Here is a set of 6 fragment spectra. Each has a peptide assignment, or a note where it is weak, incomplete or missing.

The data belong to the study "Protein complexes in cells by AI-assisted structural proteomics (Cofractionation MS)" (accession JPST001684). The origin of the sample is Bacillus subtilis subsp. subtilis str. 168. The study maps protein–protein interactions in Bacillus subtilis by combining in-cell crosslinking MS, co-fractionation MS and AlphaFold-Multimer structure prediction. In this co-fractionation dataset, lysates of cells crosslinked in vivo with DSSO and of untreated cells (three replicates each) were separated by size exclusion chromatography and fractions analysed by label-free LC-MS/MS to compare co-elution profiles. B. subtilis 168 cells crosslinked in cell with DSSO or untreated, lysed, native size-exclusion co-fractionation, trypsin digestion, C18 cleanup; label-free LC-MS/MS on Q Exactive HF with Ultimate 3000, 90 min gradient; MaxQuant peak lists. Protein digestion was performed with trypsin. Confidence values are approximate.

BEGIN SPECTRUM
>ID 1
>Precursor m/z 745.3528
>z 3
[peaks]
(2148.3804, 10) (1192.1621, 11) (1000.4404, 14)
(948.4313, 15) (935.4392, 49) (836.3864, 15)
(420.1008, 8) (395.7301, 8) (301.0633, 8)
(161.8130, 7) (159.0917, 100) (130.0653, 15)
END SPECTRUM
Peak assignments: 159.0917 [imm. W]; 836.3864 [y7]; 935.4392 [y8]; 1000.4404 [b10]
Proposed sequence: M(ox)PGGVSTPEQWLVMDDLSQK [60%]; alternatively something else [40%]
Measured neutral mass: 2233.037 Da

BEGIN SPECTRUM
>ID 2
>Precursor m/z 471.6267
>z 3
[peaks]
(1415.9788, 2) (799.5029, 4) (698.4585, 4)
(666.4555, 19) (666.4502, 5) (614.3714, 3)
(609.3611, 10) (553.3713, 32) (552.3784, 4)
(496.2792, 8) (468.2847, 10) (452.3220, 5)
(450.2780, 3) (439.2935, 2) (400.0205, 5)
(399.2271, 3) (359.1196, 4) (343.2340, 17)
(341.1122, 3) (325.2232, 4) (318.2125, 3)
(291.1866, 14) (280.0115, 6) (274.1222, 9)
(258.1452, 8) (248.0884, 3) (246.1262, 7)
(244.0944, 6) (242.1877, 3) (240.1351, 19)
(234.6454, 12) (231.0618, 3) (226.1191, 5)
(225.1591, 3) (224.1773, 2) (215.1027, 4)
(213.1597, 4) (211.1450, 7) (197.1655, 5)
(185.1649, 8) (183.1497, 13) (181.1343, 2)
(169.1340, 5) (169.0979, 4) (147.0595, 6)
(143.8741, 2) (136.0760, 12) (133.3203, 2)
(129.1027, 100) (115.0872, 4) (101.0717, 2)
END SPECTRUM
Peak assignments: 129.1027 [y1-H2O]; 224.1773 [b2-H2O]; 225.1591 [b2-NH3]; 242.1877 [b2]; 325.2232 [y3-H2O]; 343.2340 [y3]; 614.3714 [b5]; 698.4585 [y6]; 799.5029 [y7]
Proposed sequence: KLVC[+71.0371]VTNLKPVK [90%]
From protein: Methionine--tRNA ligase (metG, P37465); Protein positions: 618-629; Measured neutral mass: 1411.858 Da

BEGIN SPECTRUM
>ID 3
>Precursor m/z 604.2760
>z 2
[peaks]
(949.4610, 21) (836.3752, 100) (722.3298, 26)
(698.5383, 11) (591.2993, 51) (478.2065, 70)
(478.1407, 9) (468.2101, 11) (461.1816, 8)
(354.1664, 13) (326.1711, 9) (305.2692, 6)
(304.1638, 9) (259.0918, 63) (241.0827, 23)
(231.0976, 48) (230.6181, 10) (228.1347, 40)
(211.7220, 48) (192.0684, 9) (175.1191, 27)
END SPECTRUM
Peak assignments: 175.1191 [y1]; 228.1347 [int IN]; 231.0976 [a2]; 241.0827 [b2-H2O]; 259.0918 [b2]; 304.1638 [y2]; 354.1664 [b3-H2O]; 461.1816 [y3-NH3]; 468.2101 [b4-H2O]; 478.2065 [y3]; 591.2993 [y4]; 722.3298 [y5]; 836.3752 [y6]; 949.4610 [y7]
Proposed sequence: EEINMIC[+71.0371]ER [90%]
From protein: Surfactin synthase subunit 1 (srfAA, P27206); Protein positions: 408-416; Measured neutral mass: 1206.537 Da

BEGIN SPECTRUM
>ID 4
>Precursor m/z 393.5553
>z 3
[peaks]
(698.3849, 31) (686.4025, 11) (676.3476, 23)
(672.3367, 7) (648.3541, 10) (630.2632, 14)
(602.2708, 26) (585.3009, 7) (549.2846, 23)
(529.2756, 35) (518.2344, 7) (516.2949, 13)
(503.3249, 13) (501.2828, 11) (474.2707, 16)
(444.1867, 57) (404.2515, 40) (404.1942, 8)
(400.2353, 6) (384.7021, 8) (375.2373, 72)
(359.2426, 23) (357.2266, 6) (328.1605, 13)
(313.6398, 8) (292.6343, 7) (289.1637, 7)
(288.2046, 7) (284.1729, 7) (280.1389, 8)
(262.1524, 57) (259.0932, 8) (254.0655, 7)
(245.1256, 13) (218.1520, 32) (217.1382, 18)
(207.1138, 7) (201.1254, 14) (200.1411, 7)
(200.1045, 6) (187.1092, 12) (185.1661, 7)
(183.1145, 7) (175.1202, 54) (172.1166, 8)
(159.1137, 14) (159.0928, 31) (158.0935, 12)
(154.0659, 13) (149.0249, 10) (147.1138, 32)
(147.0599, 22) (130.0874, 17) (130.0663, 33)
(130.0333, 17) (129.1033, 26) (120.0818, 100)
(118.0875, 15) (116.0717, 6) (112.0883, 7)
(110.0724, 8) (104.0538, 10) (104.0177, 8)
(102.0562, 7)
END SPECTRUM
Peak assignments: 102.0562 [imm. E]; 112.0883 [imm. R-NH3]; 120.0818 [imm. F]; 129.1033 [y1-H2O]; 130.0874 [y1-NH3]; 147.1138 [y1]; 159.1137 [y3²⁺]; 200.1411 [y2-H2O]; 201.1254 [y2-NH3]; 218.1520 [y2]; 400.2353 [b4]; 404.2515 [y4]; 474.2707 [y9-H2O²⁺]; 501.2828 [a5]; 503.3249 [y5]; 529.2756 [b5]; 648.3541 [a6]; 676.3476 [b6]
Proposed sequence: GRVSEFVSVAK [99%]
From protein: Uncharacterized sugar kinase YdjE (ydjE, O34768); Protein positions: 175-185; Measured neutral mass: 1177.644 Da

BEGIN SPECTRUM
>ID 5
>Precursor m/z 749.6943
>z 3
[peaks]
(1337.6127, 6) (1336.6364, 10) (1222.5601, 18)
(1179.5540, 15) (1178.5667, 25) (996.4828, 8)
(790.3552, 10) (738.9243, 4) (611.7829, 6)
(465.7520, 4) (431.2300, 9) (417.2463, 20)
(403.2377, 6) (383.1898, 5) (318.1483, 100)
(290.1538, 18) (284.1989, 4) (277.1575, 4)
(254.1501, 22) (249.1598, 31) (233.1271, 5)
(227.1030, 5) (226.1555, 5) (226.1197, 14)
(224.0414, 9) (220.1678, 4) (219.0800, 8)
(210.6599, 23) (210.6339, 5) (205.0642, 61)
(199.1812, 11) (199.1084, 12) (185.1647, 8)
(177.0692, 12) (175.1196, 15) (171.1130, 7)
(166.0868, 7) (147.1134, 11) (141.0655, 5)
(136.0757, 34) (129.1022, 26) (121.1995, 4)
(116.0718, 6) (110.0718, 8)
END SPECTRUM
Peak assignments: 136.0757 [imm. Y]; 141.0655 [b2-CH4SO]; 171.1130 [int GL]; 175.1196 [y1]; 177.0692 [a2]; 199.1084 [int TP]; 205.0642 [b2]; 219.0800 [int M(ox)A]; 254.1501 [b3-CH4SO]; 284.1989 [int GLL]; 290.1538 [a3]; 318.1483 [b3]; 403.2377 [a4]; 417.2463 [y3]; 431.2300 [b4]; 790.3552 [y6]; 1178.5667 [y9]; 1336.6364 [y11]
Proposed sequence: M(ox)GLLVM(ox)AYGTPYKEEDIER [90%]
From protein: Coproporphyrin III ferrochelatase (cpfC, P32396); Protein positions: 6-24; Measured neutral mass: 2246.061 Da

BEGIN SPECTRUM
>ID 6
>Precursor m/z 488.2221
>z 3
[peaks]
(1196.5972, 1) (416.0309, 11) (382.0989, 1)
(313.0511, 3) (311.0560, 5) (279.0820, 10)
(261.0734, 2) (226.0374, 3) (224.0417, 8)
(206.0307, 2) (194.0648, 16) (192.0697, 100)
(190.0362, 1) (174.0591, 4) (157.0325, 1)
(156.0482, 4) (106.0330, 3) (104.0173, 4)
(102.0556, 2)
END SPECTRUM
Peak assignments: 102.0556 [imm. E]
Proposed sequence: LAM(ox)DAASSEFYNK [60%]; alternatively something else [40%]
Measured neutral mass: 1461.644 Da